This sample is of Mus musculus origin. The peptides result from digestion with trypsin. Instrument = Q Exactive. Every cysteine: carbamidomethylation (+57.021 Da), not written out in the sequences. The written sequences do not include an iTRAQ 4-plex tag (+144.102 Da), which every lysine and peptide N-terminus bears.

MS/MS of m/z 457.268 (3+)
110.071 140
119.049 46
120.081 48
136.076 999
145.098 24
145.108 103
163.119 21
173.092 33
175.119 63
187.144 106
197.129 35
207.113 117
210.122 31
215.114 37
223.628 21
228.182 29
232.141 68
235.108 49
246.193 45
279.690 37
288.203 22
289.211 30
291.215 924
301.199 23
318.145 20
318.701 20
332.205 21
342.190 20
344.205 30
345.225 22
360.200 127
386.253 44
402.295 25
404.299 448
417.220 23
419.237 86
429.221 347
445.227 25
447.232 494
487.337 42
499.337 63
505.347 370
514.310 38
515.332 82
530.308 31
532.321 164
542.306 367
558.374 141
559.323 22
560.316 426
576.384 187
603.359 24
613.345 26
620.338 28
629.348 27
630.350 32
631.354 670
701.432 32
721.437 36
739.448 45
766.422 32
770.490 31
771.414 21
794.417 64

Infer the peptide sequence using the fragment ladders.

Precursor neutral mass is 1368.782 Da (m/z 457.268, charge state 3+).

Start at 19.018 (water plus a proton) and follow the y series from the C-terminus:
y1 291.215: +272.197 = K(+144.10)
y2 404.299: +113.084 = L/I
y3 505.347: +101.048 = T
y4 576.384: +71.037 = A
y5 739.448: +163.064 = Y
Remainder from the last y ion to MH+: 630.34 = an unresolved gap

b series, read from the N-terminus, beginning at a proton (1.007):
b1 232.141: +231.134 = S with the terminal +144.10
b2 360.200: +128.059 = Q
b3 447.232: +87.032 = S
b4 560.316: +113.084 = L/I
b5 631.354: +71.038 = A
b6 794.417: +163.063 = Y

This spectrum was matched to SQSLAYATLK, which has a computed mass of 1368.786 Da. Telling L from I takes more than these masses.

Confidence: very high
Assigned peaks: 136.076 -> immonium Y | 145.098 -> internal-AT-CO | 145.108 -> tag ion | 173.092 -> internal-AT | 207.113 -> internal-AY-CO | 232.141 -> b1 | 235.108 -> internal-AY | 279.690 -> y4-H2O 2+ | 291.215 -> y1 | 332.205 -> a2 | 342.190 -> b2-H2O | 360.200 -> b2 | 404.299 -> y2 | 419.237 -> a3 | 429.221 -> b3-H2O | 447.232 -> b3 | 487.337 -> y3-H2O | 505.347 -> y3 | 532.321 -> a4 | 542.306 -> b4-H2O | 558.374 -> y4-H2O | 560.316 -> b4 | 576.384 -> y4 | 603.359 -> a5 | 613.345 -> b5-H2O | 631.354 -> b5 | 721.437 -> y5-H2O | 739.448 -> y5 | 766.422 -> a6 | 794.417 -> b6